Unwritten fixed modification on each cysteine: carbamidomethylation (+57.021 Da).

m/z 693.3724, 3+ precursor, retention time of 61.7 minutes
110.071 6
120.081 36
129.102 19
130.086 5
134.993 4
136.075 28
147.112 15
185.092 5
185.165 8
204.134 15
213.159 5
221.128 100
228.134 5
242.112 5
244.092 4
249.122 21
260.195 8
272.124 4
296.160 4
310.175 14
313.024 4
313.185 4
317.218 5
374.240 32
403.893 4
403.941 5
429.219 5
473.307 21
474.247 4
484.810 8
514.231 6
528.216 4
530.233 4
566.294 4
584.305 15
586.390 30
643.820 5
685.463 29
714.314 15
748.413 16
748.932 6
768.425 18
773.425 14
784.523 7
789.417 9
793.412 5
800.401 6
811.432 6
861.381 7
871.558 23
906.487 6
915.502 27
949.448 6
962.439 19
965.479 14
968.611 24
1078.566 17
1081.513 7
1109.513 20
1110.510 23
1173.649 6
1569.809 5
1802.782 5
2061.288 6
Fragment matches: {"y1": 147.112, "y2": 204.134, "y3": 317.218, "y4": 374.240, "y5": 473.307, "y6": 586.390, "y7": 685.463, "y8": 784.523, "y9": 871.558, "y10": 968.611, "y10²⁺": 484.810, "y14²⁺": 748.413, "b2": 249.122, "b8": 962.439, "b9": 1109.513, "y1-H2O": 129.102, "y1-NH3": 130.086, "y17-NH3²⁺": 906.487, "a2": 221.128, "a9": 1081.513, "int PS": 185.092, "int VL-CO": 185.165, "int VL": 213.159, "int GLG": 228.134, "int QD": 244.092, "int HQDF": 528.216, "Imm-H": 110.071, "Imm-F": 120.081, "Imm-Y": 136.075, "b9 13C": 1110.510}
Hits: {"TFYGLHQDFPSVVLVGLGK via the M+1 peak": 0.90}
Modifications: none | Chemical formula: C99H149N23O26 | Calculated mass: 2076.1044 Da | Share of listed intensity explained: 67% | Bond coverage: 13 of 18 | Protein's organism: Homo sapiens | Neutral mass: 2077.095 Da (M+1 peak) | Residues whose order the peaks leave open: T1-F2, Y3-L5, H6-D8

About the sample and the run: The sample was obtained from Homo sapiens. The peptides come from proteins digested with trypsin. Fragmented by HCD.